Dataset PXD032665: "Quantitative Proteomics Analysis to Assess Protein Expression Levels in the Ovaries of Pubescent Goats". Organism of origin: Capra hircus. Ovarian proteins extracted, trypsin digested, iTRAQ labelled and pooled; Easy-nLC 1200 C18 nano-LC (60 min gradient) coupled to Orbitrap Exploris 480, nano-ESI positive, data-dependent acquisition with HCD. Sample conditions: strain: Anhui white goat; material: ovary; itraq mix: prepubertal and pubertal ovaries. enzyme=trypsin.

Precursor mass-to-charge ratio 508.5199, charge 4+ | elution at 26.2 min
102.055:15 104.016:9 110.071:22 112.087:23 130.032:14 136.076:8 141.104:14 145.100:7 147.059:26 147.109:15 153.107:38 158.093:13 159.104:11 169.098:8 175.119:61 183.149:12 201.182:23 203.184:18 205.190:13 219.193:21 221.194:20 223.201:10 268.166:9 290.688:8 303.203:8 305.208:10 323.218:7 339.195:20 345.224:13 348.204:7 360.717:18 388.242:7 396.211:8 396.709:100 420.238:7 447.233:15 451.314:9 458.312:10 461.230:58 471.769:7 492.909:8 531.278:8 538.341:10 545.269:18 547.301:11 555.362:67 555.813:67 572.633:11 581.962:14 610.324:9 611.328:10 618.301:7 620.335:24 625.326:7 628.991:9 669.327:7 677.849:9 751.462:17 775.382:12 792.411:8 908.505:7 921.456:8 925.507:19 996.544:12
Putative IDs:
- (+304.21)-TRDDEPAC(+71.04)GRPLGIR	0.75
Marked peaks: 175.119 = y1, 345.224 = y3, 458.312 = y4, 555.362 = y5, 471.769 = y8^2+, 555.813 = y10^2+, 620.335 = y11^2+, 677.849 = y12^2+, 339.195 = b3^2+, 792.411 = b4, 396.709 = b4^2+, 921.456 = b5, 461.230 = b5^2+, 492.909 = b10^3+, 581.962 = b13^3+, 158.093 = y1-NH3, 751.462 = y7-NH3, 925.507 = y8-NH3, 996.544 = y9-NH3, 547.301 = y10-NH3^2+, 611.328 = y11-H2O^2+, 669.327 = y12-NH3^2+, 775.382 = b4-NH3, 169.098 = PA internal, 268.166 = PLG internal, 102.055 = immonium E, 112.087 = immonium R-NH3